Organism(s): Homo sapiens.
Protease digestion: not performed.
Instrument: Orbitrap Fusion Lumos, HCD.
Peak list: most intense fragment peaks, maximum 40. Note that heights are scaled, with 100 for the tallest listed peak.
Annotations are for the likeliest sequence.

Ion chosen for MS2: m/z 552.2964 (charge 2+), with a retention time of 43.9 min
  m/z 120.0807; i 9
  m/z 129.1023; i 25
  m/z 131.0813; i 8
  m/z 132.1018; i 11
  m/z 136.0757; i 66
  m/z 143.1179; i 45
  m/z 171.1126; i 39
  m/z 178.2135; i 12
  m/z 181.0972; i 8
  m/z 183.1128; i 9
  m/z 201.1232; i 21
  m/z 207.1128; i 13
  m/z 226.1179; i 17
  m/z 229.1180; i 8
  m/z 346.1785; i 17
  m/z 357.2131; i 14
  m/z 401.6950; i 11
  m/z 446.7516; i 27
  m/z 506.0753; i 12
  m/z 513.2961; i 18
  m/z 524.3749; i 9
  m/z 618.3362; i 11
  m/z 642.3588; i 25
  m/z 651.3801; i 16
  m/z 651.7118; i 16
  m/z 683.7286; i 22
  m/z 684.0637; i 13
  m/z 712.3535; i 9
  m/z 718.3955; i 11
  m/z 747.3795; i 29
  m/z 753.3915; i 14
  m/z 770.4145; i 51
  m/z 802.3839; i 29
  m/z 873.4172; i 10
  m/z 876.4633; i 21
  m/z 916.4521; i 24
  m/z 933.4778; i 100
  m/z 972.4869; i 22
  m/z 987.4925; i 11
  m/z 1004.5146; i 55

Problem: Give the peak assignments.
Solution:
mz,ion
132.1018,y1
357.2131,y3
642.3588,y5
770.4145,y6
933.4778,y7
1004.5146,y8
171.1126,b2
618.3362,b5
747.3795,b6
972.4869,b8
753.3915,y6-NH3
916.4521,y7-NH3
987.4925,y8-NH3
143.1179,a2
226.1179,internal-PQ
136.0757,imm Y

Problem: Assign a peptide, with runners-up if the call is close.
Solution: VAYQREPQI
Confidence: firm

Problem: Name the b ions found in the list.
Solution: b2, b5, b6 and b8.